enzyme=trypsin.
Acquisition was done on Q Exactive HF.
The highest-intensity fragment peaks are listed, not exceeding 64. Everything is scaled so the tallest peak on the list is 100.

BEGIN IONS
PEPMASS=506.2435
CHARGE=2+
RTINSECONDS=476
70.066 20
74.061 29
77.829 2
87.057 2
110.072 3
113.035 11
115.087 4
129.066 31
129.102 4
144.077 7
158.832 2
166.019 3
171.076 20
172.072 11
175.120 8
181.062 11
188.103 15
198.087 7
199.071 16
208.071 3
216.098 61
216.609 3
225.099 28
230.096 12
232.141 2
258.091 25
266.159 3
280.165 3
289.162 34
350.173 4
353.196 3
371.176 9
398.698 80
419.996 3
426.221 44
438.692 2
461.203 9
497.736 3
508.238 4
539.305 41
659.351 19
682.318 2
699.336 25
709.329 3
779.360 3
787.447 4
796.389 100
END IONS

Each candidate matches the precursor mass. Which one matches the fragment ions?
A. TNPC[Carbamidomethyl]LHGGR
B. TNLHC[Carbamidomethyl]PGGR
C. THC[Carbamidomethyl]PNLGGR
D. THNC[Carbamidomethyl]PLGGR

Chosen: A (TNPC[Carbamidomethyl]LHGGR).

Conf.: 99%
Explained peaks: 70.066 Imm-P, 74.061 a_1, 87.057 Imm-N, 110.072 Imm-H, 175.120 y_1, 188.103 a_2, 198.087 b_2-H2O, 199.071 b_2-NH3, 216.098 b_2, 230.096 internal-PC[Carbamidomethyl]-CO, 232.141 y_2, 258.091 internal-PC[Carbamidomethyl], 289.162 y_3, 350.173 y_6^2, 371.176 internal-PC[Carbamidomethyl]L, 398.698 y_7^2, 426.221 y_4, 539.305 y_5, 699.336 y_6, 779.360 y_7-NH3, 796.389 y_7